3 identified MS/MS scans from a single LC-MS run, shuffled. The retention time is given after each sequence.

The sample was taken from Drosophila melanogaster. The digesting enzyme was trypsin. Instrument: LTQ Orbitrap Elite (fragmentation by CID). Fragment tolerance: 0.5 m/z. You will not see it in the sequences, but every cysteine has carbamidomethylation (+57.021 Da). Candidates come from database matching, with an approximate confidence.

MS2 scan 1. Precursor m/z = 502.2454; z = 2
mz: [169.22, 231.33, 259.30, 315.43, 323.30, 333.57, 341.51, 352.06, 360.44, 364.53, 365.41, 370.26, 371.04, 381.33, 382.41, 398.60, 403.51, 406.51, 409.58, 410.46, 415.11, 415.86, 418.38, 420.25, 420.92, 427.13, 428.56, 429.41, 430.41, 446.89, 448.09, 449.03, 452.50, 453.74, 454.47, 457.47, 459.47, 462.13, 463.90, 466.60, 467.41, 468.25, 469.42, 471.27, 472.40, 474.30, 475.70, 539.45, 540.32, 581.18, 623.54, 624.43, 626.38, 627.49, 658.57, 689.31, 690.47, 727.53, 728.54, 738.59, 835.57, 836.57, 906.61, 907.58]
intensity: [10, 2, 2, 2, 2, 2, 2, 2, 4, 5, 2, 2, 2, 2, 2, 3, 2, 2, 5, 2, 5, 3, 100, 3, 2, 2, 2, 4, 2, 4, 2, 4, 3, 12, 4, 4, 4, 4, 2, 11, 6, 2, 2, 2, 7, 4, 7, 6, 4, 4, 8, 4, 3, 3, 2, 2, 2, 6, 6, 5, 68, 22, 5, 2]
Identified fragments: y7^2 at 418.38, y7 at 835.57, y7 M+1 at 836.57, y8^2 at 453.74, b2 at 169.22, y8 at 906.61, y6 at 738.59, y8 M+1 at 907.58
Plausible peptides:
#1 PAPDNQFSK (0.95)
RT: 24.6 min

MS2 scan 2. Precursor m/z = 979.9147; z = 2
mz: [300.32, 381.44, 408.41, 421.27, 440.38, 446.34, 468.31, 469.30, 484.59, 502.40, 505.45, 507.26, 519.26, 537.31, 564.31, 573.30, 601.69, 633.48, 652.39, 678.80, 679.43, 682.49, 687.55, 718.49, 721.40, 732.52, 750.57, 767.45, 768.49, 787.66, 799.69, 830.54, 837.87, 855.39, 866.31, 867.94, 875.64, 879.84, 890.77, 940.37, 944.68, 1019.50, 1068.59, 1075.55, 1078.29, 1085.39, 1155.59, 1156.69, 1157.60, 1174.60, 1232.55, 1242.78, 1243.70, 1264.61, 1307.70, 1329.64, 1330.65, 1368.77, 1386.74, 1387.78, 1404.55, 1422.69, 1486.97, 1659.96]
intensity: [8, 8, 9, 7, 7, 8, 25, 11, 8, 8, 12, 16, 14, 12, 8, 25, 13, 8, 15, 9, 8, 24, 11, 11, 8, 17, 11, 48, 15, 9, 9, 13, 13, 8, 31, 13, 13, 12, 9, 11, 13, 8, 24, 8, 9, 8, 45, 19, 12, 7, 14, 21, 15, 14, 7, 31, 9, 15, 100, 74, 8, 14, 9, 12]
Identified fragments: y14 at 1386.74, y14 M+1 at 1387.78, y7 at 767.45, y11 at 1155.59, y13 at 1329.64, y8 at 866.31, b5 at 573.30, y10 at 1068.59, y12 at 1242.78, y11 M+1 at 1156.69, y7 M+1 at 768.49, y6 at 652.39, y14-H2O at 1368.77, y12 M+1 at 1243.70, y5-H2O at 519.26, b14 at 1422.69, y16^2 at 830.54, y5 at 537.31, y15^2 at 750.57, y13 M+1 at 1330.65, y4 at 408.41, b11-H2O at 1075.55, b3 at 300.32, y9^2 at 484.59, b14-H2O at 1404.55, b13 at 1307.70, b12-H2O at 1174.60
Plausible peptides:
#1 PSDCIGSSSTTVDDEGFGK (0.99)
RT: 39.7 min

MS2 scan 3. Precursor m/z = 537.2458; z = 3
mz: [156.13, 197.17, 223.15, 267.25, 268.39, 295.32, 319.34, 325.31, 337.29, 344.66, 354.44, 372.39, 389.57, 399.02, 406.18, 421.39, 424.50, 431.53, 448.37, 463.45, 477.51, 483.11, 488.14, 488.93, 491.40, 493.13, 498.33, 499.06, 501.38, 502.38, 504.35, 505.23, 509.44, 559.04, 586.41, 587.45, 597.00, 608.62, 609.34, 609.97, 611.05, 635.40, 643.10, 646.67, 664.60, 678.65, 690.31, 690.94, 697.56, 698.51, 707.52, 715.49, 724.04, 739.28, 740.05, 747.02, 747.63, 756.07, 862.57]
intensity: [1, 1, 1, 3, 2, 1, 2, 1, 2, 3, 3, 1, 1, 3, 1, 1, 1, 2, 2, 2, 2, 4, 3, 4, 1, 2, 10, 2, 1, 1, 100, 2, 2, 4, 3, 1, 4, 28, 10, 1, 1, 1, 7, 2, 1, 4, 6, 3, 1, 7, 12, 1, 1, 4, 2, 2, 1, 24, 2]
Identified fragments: y13^2 at 756.07, y12^2 at 707.52, b5 at 498.33, y11^2 at 643.10, y5 at 586.41, y5 M+1 at 587.45
Plausible peptides:
#1 VPEGDHIM(ox)EPVAYH (0.99)
RT: 40.8 min